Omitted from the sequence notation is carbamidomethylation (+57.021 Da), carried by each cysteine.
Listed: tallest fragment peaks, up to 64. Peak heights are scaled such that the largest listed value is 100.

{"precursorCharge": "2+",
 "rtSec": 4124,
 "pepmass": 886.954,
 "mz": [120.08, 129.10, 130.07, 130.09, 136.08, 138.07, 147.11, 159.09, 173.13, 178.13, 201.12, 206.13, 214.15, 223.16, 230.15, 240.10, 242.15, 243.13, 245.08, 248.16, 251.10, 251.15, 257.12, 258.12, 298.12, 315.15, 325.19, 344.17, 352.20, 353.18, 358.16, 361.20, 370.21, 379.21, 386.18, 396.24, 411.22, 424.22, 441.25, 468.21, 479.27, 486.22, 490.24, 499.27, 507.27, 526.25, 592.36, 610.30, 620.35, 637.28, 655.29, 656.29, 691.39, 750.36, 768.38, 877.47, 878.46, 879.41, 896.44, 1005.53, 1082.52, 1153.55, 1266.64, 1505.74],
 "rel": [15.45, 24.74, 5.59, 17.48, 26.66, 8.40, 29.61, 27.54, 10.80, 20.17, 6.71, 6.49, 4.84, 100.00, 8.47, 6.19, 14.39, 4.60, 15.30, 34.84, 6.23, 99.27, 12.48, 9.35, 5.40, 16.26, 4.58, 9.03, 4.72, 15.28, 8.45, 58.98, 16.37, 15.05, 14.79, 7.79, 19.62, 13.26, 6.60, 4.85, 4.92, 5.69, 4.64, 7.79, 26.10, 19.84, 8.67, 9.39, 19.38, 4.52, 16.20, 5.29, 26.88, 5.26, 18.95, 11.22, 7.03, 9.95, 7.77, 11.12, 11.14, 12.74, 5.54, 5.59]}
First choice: HLQQIAWQLEDYTK - 99%
Molecular formula: C81H121N21O24 | Monoisotopic mass: 1771.8893 Da | Explained intensity: 83% | Cleavages seen: 12 of 13 | Protein: Pyruvate, phosphate dikinase (TDE_0844, Q73PF5) | Position in protein: 284-297 | Organism: Treponema denticola | Measured neutral mass: 1771.893 Da
Peak identities: y1 +K = 147.11, y2 +T = 248.16, y3 +Y = 411.22, y4 +D = 526.25, y5 +E = 655.29, y6 +L = 768.38, y7 +Q = 896.44, y8 +W = 1082.52, y9 +A = 1153.55, y10 +I = 1266.64, b2 +HL = 251.15, b3 +Q = 379.21, b4 +Q = 507.27, b5 +I = 620.35, b6 +A = 691.39, b7 +W = 877.47, b8 +Q = 1005.53, y1-18 = 129.10, y1-17 = 130.09, y2-18 = 230.15, y5-18 = 637.28, y6-18 = 750.36, y7-17 = 879.41, y12-17 = 1505.74, b3-18 = 361.20, b4-17 = 490.24, a2 = 223.16, a4 = 479.27, a5 = 592.36, int LQ-28 = 214.15, int LQ = 242.15, int LE = 243.13, int ED = 245.08, int QQ = 257.12, int AW = 258.12, int WQ = 315.15, int LED = 358.16, int LQQ = 370.21, int AWQ = 386.18, int QQIA = 441.25, int QLED = 486.22, int QIAW = 499.27, immonium Y = 136.08, immonium W = 159.09

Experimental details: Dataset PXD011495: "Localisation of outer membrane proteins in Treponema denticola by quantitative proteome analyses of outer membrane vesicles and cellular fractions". The sample under study is from Treponema denticola ATCC 35405. Sample details: strain: ATCC 35405. The digesting enzyme was trypsin. MS/MS on Q Exactive, fragmentation by HCD.